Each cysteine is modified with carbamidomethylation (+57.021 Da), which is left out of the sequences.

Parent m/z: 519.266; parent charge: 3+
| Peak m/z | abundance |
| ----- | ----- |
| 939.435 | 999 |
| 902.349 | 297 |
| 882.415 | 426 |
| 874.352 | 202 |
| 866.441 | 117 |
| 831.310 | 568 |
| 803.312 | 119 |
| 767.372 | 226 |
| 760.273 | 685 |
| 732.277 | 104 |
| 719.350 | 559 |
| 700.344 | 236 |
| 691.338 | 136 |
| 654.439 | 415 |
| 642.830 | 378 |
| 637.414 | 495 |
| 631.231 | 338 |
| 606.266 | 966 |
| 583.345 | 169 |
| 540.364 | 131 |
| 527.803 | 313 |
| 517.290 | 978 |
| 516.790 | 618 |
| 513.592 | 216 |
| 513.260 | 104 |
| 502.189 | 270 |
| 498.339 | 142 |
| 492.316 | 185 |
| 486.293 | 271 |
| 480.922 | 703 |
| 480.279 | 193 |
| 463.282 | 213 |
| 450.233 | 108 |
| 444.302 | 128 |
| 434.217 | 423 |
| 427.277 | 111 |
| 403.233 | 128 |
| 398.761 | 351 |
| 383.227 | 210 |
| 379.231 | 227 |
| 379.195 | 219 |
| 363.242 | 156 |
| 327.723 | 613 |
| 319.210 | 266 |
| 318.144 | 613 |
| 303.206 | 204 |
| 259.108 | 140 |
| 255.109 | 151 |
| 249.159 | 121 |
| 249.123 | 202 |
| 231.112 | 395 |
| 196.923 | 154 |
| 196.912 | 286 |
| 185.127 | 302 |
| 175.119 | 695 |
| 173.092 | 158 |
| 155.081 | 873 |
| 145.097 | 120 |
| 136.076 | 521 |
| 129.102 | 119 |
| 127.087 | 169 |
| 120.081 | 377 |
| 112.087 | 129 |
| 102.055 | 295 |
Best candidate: DRDDEEAAPLLRR
Confidence: 0.99
Chemical formula: C63H106N22O24; Backbone bonds with an ion: 9 of 12; Taxon: Homo sapiens; Neutral mass: 1554.776 Da; Order not shown by the fragments: P9-L10, L11-R12
Peaks accounted for: 102.06 E immonium, 112.09 R-NH3 immonium, 175.12 y1, 255.11 b2-NH3, 319.21 y5-NH3²⁺, 327.72 y5²⁺, 363.24 y6²⁺, 398.76 y7²⁺, 427.28 y3-NH3, 444.30 y3, 463.28 y8²⁺, 480.92 y12³⁺, 502.19 b4, 513.26 precursor-H2O³⁺, 513.59 precursor-NH3³⁺, 527.80 y9²⁺, 540.36 y4-NH3, 631.23 b5, 637.41 y5-NH3, 642.83 y11²⁺, 654.44 y5, 691.34 b12²⁺, 732.28 a6, 760.27 b6, 803.31 a7, 831.31 b7, 874.35 a8, 902.35 b8

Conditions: The biological material was derived from Homo sapiens. Recorded for this sample: strain: HEK293; material: cells; extract: total proteome; method: SILAC labelling; fraction: 07. Proteolysis: trypsin. Fragmentation: HCD.